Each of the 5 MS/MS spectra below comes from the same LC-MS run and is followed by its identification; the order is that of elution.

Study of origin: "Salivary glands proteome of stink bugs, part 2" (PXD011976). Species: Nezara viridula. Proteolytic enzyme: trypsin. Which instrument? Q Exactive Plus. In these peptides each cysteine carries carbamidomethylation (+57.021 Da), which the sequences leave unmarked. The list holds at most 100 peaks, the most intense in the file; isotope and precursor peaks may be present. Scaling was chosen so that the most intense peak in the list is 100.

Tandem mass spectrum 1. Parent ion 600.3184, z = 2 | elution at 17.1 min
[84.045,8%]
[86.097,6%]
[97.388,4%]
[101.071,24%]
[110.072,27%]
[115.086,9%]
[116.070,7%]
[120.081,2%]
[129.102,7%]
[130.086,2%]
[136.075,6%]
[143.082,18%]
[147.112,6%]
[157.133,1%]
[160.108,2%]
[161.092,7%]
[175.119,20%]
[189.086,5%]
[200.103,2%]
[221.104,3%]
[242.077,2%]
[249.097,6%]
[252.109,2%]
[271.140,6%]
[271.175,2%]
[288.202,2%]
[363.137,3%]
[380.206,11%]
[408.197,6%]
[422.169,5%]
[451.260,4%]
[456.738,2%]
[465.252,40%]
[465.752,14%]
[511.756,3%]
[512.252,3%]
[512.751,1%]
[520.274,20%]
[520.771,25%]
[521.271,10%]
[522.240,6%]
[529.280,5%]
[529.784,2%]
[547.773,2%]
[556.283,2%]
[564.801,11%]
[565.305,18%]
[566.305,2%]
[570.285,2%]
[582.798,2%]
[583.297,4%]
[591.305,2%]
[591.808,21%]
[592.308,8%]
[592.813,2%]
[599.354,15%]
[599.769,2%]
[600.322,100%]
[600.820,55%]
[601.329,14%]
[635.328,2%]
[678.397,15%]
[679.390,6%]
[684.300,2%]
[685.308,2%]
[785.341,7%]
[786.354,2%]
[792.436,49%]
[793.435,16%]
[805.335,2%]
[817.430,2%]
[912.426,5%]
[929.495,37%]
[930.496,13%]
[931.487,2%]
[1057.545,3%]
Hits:
- AAQHNLNYIR (prob. 99%)
Matched intensity: 60%; Bond coverage: 9 of 9; Measured neutral mass: 1198.622 Da
Peak annotations:
mz,ion
792.436,y6
465.252,y7 2+
929.495,y7
110.072,imm. H
520.771,y8-NH3 2+
101.071,imm. Q
591.808,p-NH3 2+
175.119,y1
143.082,b2
565.305,y4
793.435,y6 13C
678.397,y5
465.752,y7 2+ 13C
930.496,y7 13C
564.801,y9 2+
380.206,a4
521.271,y8-NH3 2+ 13C
115.086,a2
592.308,p-NH3 2+ 13C
84.045,imm. Q-NH3
86.097,imm. L/I
408.197,b4
136.075,imm. Y
271.140,b3
522.240,b5
912.426,b8
529.280,y8 2+
451.260,y3
1057.545,y8
288.202,y2
566.305,y4 13C
529.784,y8 2+ 13C
592.813,p-NH3 2+ 13C2
556.283,y9-NH3 2+
252.109,int HN
456.738,y7-NH3 2+
271.175,y2-NH3
635.328,b6
200.103,int AQ
591.305,p-H2O 2+

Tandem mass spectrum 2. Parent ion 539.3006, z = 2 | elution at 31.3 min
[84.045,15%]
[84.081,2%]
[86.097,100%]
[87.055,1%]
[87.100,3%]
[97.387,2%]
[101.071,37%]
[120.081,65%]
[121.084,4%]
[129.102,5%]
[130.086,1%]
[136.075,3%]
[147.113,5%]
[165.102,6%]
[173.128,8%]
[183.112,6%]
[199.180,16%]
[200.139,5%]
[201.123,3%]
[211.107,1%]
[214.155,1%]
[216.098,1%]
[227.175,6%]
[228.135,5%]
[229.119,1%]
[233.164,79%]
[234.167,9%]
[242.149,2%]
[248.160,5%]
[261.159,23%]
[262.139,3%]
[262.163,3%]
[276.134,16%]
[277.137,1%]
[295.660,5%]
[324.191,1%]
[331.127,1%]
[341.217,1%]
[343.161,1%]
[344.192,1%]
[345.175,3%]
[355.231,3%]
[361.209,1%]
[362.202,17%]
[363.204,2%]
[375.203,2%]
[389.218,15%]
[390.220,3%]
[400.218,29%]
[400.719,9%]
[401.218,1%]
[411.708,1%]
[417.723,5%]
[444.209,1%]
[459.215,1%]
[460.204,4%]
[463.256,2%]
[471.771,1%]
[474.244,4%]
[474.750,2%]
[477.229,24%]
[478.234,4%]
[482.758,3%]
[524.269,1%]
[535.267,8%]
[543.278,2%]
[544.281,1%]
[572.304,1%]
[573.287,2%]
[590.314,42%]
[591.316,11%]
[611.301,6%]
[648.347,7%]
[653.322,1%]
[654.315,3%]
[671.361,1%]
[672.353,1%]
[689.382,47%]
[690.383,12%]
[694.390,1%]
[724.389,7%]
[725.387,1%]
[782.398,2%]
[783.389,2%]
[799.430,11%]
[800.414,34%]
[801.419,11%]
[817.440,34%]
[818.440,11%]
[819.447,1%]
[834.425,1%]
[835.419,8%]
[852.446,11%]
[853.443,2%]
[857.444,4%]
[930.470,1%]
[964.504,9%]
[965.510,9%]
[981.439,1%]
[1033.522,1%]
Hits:
- LFQVLDNTK (prob. 99%)
Matched intensity: 84%; Bond coverage: 8 of 8; Measured neutral mass: 1076.587 Da
Peak annotations:
mz,ion
86.097,imm. L/I
233.164,a2
120.081,imm. F
689.382,y6
590.314,y5
101.071,imm. Q
800.414,y7-NH3
817.440,y7
400.218,y7-H2O 2+
477.229,y4
261.159,b2
362.202,y3
276.134,int FQ
84.045,imm. Q-NH3
389.218,b3
690.383,y6 13C
591.316,y5 13C
801.419,y7-NH3 13C
818.440,y7 13C
799.430,y7-H2O
964.504,y8
965.510,y8 13C
234.167,a2 13C
400.719,y7-H2O 2+ 13C
228.135,int QV
200.139,int QV-CO
248.160,y2
147.113,y1
129.102,y1-H2O
295.660,y5 2+
478.234,y4 13C
121.084,imm. F 13C
460.204,y4-NH3
474.244,y8-NH3 2+
87.100,imm. L/I 13C
482.758,y8 2+
390.220,b3 13C
262.163,b2 13C
345.175,y3-NH3
201.123,int LD-CO
84.081,imm. K-NH3
573.287,y5-NH3
375.203,int FQV
363.204,y3 13C
474.750,y8-NH3 2+ 13C
819.447,y7 13C2
672.353,y6-NH3
572.304,y5-H2O
229.119,int LD
344.192,y3-H2O
331.127,int DNT
444.209,int LDNT
341.217,int QVL
401.218,y7-H2O 2+ 13C2
459.215,y4-H2O
87.055,imm. N
216.098,int NT
343.161,int LDN
130.086,y1-NH3
277.137,int FQ 13C

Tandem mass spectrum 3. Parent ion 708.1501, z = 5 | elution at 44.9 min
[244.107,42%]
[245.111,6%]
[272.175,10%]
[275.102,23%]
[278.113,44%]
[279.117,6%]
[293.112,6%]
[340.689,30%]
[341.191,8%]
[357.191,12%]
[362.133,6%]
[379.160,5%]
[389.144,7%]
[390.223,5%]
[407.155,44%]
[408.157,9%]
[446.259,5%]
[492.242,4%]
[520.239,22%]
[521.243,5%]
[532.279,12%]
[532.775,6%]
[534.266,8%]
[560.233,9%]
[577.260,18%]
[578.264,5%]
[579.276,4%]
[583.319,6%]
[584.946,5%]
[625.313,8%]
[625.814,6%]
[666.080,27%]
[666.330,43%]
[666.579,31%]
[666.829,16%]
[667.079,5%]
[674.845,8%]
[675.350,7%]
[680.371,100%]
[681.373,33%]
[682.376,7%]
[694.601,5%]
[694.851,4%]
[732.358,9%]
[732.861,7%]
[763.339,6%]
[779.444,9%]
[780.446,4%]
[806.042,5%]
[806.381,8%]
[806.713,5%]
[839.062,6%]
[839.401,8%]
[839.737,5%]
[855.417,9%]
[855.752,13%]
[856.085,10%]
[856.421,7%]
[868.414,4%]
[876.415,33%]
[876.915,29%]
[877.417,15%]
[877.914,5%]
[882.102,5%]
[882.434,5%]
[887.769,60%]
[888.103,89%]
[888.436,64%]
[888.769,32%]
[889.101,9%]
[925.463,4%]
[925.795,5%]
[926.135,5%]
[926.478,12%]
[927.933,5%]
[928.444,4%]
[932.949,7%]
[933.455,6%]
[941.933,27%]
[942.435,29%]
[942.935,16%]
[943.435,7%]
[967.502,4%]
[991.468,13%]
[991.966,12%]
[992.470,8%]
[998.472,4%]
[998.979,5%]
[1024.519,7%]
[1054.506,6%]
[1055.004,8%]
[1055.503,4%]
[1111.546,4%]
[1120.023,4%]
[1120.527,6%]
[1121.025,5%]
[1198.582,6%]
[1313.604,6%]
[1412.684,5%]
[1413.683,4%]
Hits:
- (ac)-SYNLGWIPPSHIIGSHHWVDSSGGMVPHEAVK (prob. 99%)
Matched intensity: 67%; Bond coverage: 18 of 31; Measured neutral mass: 3535.714 Da
Peak annotations:
mz,ion
680.371,y6
888.103,y25 3+ 13C
888.436,y25 3+ 13C2
887.769,y25 3+
278.113,int YN
407.155,b3
244.107,int GW
876.415,b7
681.373,y6 13C
888.769,y25 3+ 13C3
340.689,y6 2+
275.102,b2-H2O
520.239,b4
577.260,b5
877.417,b7 13C
855.752,y24 3+ 13C
357.191,int LGW
926.478,y26 3+ 13C3
856.085,y24 3+ 13C2
855.417,y24 3+
560.233,b5-NH3
408.157,b3 13C
779.444,y7
534.266,int PHEAV
1055.004,b18-NH3 2+ 13C
341.191,y6 2+ 13C
856.421,y24 3+ 13C3
389.144,b3-H2O
1024.519,y10
682.376,y6 13C2
583.319,y5
1198.582,y12
1054.506,b18-NH3 2+
293.112,b2
279.117,int YN 13C
763.339,b6
1313.604,y13
245.111,int GW 13C
446.259,y4
390.223,y7 2+
521.243,b4 13C
578.264,b5 13C
1412.684,y14
926.135,y26 3+ 13C2
925.795,y26 3+ 13C
927.933,y17-H2O 2+
379.160,a3
967.502,y9
579.276,y16 3+
925.463,y26 3+
492.242,a4
1413.683,y14 13C
1111.546,y11
780.446,y7 13C
1055.503,b18-NH3 2+ 13C2
868.414,y16 2+

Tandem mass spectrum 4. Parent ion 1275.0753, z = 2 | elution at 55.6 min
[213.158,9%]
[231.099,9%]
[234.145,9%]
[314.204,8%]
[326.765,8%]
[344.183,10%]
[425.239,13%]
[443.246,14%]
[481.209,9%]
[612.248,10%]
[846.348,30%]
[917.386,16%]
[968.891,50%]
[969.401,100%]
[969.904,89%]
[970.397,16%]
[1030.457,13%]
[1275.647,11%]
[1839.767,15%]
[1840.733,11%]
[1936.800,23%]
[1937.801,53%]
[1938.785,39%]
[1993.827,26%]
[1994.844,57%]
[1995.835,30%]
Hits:
- VLTELGPPYCEMELASFMSCSK (prob. 99%)
Matched intensity: 82%; Bond coverage: 12 of 21; Measured neutral mass: 2548.136 Da
Peak annotations:
mz,ion
969.401,y16 2+ 13C
969.904,y16 2+ 13C2
1994.844,y17 13C
968.891,y16 2+
1995.835,y17 13C2
846.348,y7
1993.827,y17
1936.800,y16
917.386,y8
970.397,y16 2+ 13C3
1839.767,y15
443.246,b4
1030.457,y9
425.239,b4-H2O
612.248,y5
344.183,int LTE
234.145,y2
213.158,b2
481.209,y4
231.099,int TE
314.204,b3

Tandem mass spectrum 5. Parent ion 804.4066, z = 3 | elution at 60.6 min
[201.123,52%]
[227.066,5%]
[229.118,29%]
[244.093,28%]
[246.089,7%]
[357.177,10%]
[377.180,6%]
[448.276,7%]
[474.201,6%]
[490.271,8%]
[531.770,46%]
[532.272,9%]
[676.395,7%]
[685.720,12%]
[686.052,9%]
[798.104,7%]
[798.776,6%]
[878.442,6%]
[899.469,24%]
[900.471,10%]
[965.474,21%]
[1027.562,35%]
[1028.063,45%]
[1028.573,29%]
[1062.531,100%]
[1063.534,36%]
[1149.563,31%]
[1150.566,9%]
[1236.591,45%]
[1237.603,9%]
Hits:
- DIMNVLNVYLSSPSDSDITSLK (prob. 99%)
Matched intensity: 70%; Bond coverage: 11 of 21; Measured neutral mass: 2410.198 Da
Peak annotations:
mz,ion
1062.531,b9
201.123,a2
531.770,y10 2+
1236.591,y12
1063.534,b9 13C
1149.563,y11
229.118,b2
899.469,b8
965.474,y9
900.471,b8 13C
532.272,y10 2+ 13C
1150.566,y11 13C
1237.603,y12 13C
676.395,y6
448.276,y4
246.089,int MN
878.442,y8
377.180,int NVY
474.201,b4